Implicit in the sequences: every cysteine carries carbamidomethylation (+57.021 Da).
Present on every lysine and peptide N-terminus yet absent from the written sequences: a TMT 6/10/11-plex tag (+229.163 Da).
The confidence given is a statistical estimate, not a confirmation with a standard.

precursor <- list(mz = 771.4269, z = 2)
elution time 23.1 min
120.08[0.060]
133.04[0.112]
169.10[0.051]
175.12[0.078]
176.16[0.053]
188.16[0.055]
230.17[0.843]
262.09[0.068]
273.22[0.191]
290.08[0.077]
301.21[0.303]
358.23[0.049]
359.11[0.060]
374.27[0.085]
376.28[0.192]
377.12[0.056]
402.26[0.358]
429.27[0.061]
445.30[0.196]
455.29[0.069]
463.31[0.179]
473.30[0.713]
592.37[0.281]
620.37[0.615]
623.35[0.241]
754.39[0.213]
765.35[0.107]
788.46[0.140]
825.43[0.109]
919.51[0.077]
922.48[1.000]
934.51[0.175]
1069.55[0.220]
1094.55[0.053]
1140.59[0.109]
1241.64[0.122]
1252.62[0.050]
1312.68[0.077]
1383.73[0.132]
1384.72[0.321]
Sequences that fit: {"ATAFPAMCSK": "confident, 99%"}
Modified residues: only the fixed ones; Formula: C62[13C]8H114N14[15N]2O18S2; Calculated monoisotopic mass: 1540.8148 Da; Precursor error: +15.9 ppm; Explained intensity: 81%; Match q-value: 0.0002
Identified fragments:
| m/z | ion |
|---|---|
| 376.28 | y1 |
| 463.31 | y2 |
| 623.35 | y3 |
| 754.39 | y4 |
| 825.43 | y5 |
| 922.48 | y6 |
| 1069.55 | y7 |
| 1140.59 | y8 |
| 1241.64 | y9 |
| 301.21 | b1 |
| 402.26 | b2 |
| 473.30 | b3 |
| 620.37 | b4 |
| 788.46 | b6 |
| 919.51 | b7 |
| 455.29 | b3-H2O |
| 273.22 | a1 |
| 374.27 | a2 |
| 445.30 | a3 |
| 592.37 | a4 |
| 169.10 | int. PA |
| 120.08 | imm. F |
| 133.04 | imm. C(cam) |
| 230.17 | intact tag |

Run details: Taxon: Arabidopsis thaliana. Experimental condition: material: whole seedlings. The sample was digested using trypsin. The instrument in this experiment was Q Exactive; ions were fragmented by HCD.